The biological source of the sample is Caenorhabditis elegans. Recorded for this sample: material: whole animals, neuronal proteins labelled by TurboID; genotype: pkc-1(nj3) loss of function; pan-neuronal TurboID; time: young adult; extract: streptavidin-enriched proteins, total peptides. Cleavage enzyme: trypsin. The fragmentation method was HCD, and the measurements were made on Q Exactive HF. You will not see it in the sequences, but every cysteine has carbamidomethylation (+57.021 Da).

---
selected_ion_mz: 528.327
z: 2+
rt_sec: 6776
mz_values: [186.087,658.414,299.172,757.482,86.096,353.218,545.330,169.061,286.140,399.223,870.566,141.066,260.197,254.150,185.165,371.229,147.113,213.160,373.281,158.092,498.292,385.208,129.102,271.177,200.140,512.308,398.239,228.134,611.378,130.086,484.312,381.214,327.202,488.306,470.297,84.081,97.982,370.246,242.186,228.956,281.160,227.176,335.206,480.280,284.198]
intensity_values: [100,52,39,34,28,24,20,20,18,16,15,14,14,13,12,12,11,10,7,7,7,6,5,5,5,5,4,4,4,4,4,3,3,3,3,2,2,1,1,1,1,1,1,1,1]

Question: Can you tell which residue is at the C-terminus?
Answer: Lysine (K)

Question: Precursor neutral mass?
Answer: (m/z − 1.00728) × 2 = 1054.639 Da.

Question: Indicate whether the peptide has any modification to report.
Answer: None.

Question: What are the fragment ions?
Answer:
* 147.113 = y1
* 260.197 = y2
* 373.281 = y3
* 488.306 = y4
* 545.330 = y5
* 658.414 = y6
* 757.482 = y7
* 870.566 = y8
* 186.087 = b2
* 299.172 = b3
* 398.239 = b4
* 129.102 = y1-H2O
* 130.086 = y1-NH3
* 242.186 = y2-H2O
* 470.297 = y4-H2O
* 169.061 = b2-NH3
* 281.160 = b3-H2O
* 381.214 = b4-NH3
* 158.092 = a2
* 271.177 = a3
* 370.246 = a4
* 185.165 = internal LV-CO
* 200.140 = internal NL-CO
* 213.160 = internal LV
* 227.176 = internal II
* 228.134 = internal NL
* 286.140 = internal LGD
* 327.202 = internal NLV
* 385.208 = internal VLGD
* 399.223 = internal LGDI
* 84.081 = immonium K-NH3
* 86.096 = immonium L/I

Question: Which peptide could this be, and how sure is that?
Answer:
1) ANLVLGDIIK (confidence 99%)

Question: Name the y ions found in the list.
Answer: y1, y2, y3, y4, y5, y6, y7 and y8.

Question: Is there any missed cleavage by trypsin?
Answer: No.

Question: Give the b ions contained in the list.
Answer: b2, b3 and b4.